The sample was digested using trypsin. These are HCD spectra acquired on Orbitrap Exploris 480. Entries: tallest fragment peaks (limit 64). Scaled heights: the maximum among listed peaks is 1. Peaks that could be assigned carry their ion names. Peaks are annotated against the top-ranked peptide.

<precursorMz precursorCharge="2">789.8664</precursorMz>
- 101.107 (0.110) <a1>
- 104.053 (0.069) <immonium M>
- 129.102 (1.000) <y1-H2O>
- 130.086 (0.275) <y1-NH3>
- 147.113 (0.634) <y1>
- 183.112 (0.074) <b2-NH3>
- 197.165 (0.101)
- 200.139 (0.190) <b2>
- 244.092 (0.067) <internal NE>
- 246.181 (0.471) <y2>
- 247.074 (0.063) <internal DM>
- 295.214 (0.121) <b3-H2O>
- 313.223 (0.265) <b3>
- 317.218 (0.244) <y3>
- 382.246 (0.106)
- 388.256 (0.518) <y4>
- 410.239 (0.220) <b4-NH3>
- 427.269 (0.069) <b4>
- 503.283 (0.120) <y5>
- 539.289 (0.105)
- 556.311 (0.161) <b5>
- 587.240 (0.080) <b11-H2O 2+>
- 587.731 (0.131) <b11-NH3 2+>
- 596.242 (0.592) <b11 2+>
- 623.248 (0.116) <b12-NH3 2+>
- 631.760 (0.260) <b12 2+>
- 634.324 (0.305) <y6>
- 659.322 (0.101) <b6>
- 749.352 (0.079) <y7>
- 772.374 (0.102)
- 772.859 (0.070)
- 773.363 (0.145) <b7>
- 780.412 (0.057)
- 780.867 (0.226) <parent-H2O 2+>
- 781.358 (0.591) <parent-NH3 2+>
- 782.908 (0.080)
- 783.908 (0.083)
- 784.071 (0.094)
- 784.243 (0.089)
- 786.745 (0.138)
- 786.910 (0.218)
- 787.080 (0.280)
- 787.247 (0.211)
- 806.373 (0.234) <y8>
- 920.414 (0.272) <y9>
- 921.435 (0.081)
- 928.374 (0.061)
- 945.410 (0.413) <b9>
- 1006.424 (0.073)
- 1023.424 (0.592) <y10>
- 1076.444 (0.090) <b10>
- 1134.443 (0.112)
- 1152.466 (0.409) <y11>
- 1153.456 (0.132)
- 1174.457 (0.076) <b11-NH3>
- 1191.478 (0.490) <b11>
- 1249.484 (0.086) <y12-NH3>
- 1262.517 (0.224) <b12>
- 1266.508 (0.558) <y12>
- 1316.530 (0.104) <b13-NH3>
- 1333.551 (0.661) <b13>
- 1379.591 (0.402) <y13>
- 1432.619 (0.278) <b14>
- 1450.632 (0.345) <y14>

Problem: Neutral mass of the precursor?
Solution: It is 1577.718 Da, since (m/z − 1.00728) × 2 gives that value.

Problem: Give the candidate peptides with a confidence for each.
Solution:
1. KALNECNGDMDAAVK - 99%

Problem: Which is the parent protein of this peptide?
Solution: Elongation factor Ts (tsf, B2UPX5), residues 25 to 39.

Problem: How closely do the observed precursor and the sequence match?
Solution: The deviation from the calculated m/z of 789.8662 is +0.3 ppm.

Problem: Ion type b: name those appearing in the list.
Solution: b2, b3, b4, b5, b6, b7, b9, b10, b11, b12, b13 and b14.

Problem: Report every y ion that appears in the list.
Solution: y1, y2, y3, y4, y5, y6, y7, y8, y9, y10, y11, y12, y13 and y14.